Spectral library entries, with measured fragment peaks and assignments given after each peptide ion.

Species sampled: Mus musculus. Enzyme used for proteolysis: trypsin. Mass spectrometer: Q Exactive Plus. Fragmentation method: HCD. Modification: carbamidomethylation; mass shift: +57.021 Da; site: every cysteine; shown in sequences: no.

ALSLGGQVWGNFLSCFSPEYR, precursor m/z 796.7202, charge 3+
171.113 6 int LG
172.071 6 int GN
173.128 10 int LS-CO
175.119 21 y1
183.112 6 int LS-H2O
183.148 5
185.128 15 b2
185.164 5
197.128 4
199.107 5 int PE-CO
201.123 19 int LS
215.138 5
227.102 6 int PE
229.117 7
243.108 7 int GGQ
244.165 4 a3
248.069 6 int SC
254.149 15 b3-H2O
272.159 12 b3
280.110 5
282.144 5
282.642 5 y4 2+
300.154 4
319.139 5 int GNF
338.181 27 y2
353.181 4
358.151 7 int WGN
367.233 5 b4-H2O
505.218 4 int WGNF
524.279 5
526.279 4
528.255 4
547.249 8 y4-NH3
564.277 47 y4
627.348 7 b7
651.308 52 y5
708.408 7 b8-H2O
709.395 4
726.414 13 b8
779.360 7
780.350 5
798.375 43 y6
825.452 5
845.475 6
846.384 8
878.433 9
912.492 5 b9
954.487 4
958.403 33 y7
1027.428 5 y8-H2O
1028.443 5
1045.435 100 y8
1048.468 5
1051.560 23
1060.593 4
1066.536 5 b11-NH3
1083.552 10 b11
1089.570 4
1158.520 18 y9
1213.603 5 b12-NH3
1230.624 14 b12
1305.589 5 y10
1476.658 8 y12
1662.724 6 y13
Confidence: confident, 99%

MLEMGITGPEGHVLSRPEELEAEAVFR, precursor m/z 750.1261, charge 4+
215.139 8 int IT
217.137 100 a2
219.132 5
227.103 3 int PE
233.095 7 int EM-CO
243.080 6 int EM-H2O
243.133 9 int LE
245.132 38 b2
254.150 3
261.090 4 int EM
261.123 3
272.105 3
272.157 5
300.100 4 int EMG-H2O
302.153 4 int MGI
318.112 13 int EMG
374.174 31 b3
385.191 12
403.200 6 int MGIT
413.186 3
431.196 4 int LEMG
478.205 3
492.294 9 y4
514.232 4
562.236 3 b5
628.336 4
647.338 5
692.375 7 y6
722.370 22 y19 3+
741.380 29 y20 3+
766.886 8 y13 2+
767.391 9 y13 2+ 13C
769.059 6
775.061 46 y21 3+
812.749 6 y22 3+
821.412 4 y7
823.429 27 y14 2+
825.760 3
831.763 15 y23 3+
872.964 23 y15 2+
874.456 4
875.440 11 y24 3+
912.458 6
917.475 4 y8-NH3
918.470 5
918.788 6
919.111 3
934.498 5 y8
941.492 17 y16 2+
970.004 26 y17 2+
974.488 3
1025.518 3 y18-H2O 2+
1034.528 7 y18 2+
1063.537 5 y9
1083.052 34 y19 2+
1102.553 3 y20-H2O 2+
1111.564 48 y20 2+
1128.498 5
1153.070 4 y21-H2O 2+
1162.087 56 y21 2+
1219.139 4
1241.577 3
1247.153 9
1289.636 10 y11
Confidence: confident, 99%